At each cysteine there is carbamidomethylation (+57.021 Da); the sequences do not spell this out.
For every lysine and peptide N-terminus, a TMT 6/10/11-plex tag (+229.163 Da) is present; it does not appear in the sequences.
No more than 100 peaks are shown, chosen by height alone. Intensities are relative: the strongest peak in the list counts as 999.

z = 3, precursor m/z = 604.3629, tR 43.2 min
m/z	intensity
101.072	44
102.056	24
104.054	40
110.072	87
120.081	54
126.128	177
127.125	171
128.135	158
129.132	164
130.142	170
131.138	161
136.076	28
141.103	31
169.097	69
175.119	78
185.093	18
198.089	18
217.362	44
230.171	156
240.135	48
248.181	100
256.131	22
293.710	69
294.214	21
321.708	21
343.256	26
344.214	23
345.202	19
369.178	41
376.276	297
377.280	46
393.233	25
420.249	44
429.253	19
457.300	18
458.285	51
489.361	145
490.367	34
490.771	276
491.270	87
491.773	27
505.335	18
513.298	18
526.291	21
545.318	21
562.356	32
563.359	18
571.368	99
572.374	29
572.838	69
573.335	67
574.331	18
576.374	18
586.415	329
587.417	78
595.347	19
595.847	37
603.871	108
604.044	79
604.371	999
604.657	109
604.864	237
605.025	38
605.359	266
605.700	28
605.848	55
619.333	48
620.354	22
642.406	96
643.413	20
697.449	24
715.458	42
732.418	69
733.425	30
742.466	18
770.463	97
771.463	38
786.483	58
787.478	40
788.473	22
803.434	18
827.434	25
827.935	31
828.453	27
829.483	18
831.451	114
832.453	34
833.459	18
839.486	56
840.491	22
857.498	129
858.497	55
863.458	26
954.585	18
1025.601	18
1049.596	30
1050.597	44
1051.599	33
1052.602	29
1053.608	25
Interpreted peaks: {"376.276": "y1", "489.361": "y2", "586.415": "y3", "293.710": "y3^2", "715.458": "y4", "954.585": "y7", "345.202": "b1", "458.285": "b2", "571.368": "b3", "642.406": "b4", "770.463": "b5", "857.498": "b6", "1025.601": "b8", "697.449": "y4-18", "839.486": "b6-18", "742.466": "a5", "240.135": "internal PAA", "256.131": "internal SPA", "369.178": "internal PAAE", "101.072": "imm Q", "102.056": "imm E", "230.171": "cleaved tag", "126.128": "tag reporter", "127.125": "tag reporter", "128.135": "tag reporter", "129.132": "tag reporter", "130.142": "tag reporter", "131.138": "tag reporter", "294.214": "y3^2+i", "377.280": "y1+i", "490.367": "y2+i", "572.374": "b3+i", "587.417": "y3+i", "643.413": "b4+i", "771.463": "b5+i", "840.491": "b6-18+i", "858.497": "b6+i"}
What it could be: {"DILAQSPAAEPLK": "confident, 99%"}
Molecular formula: C76[13C]8H141N17[15N]2O24 | Calculated mass: 1810.0606 Da | Intensity explained: 43% | Bond coverage: 11 of 12 | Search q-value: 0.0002 | Protein: Laminin subunit beta-1 (Lamb1, A0A8I5ZQ25) | Position in protein: 1280-1292 | Species: Rattus norvegicus | Observed mass: 1810.067 Da | Residues whose order the peaks leave open: P7-A8

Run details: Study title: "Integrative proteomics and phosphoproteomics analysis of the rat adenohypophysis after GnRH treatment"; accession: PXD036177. The biological material was derived from Rattus norvegicus. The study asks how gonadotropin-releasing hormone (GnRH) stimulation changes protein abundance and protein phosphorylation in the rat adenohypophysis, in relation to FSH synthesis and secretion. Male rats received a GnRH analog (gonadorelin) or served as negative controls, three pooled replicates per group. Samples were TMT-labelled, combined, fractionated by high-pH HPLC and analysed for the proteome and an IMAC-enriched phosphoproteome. Sample conditions: material: adenohypophysis; multiplexed conditions: negative control and GnRH (gonadorelin) treated. Protease: trypsin. The instrument in this experiment was Q Exactive HF; ions were fragmented by HCD.